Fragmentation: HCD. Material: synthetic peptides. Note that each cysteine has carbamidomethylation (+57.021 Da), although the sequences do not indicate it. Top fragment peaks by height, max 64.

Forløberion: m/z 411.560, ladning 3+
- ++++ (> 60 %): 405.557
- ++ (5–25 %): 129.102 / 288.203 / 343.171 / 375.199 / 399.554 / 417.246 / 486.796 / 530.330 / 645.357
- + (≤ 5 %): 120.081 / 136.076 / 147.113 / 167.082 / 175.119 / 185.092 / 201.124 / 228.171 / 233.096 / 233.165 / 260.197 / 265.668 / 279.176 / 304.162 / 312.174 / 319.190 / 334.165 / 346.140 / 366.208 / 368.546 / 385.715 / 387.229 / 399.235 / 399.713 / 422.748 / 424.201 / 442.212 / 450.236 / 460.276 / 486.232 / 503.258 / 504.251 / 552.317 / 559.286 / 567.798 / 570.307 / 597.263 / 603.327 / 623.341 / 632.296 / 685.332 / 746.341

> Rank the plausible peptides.
EMKAKDLEIR
Est. probability: 99%

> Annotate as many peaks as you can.
y1+: 175.119
a2+: 233.096
y4++: 265.668
y2+: 288.203
b6-H2O++: 343.171
y9+++: 368.546
y6++: 387.229
y3-H2O+: 399.235
b7-H2O++: 399.713
parent-H2O+++: 405.557
y3+: 417.246
y7++: 422.748
b4-H2O+: 442.212
y8++: 486.796
y4+: 530.330
y9++: 552.317
b5-H2O+: 570.307
y5+: 645.357
b6-H2O+: 685.332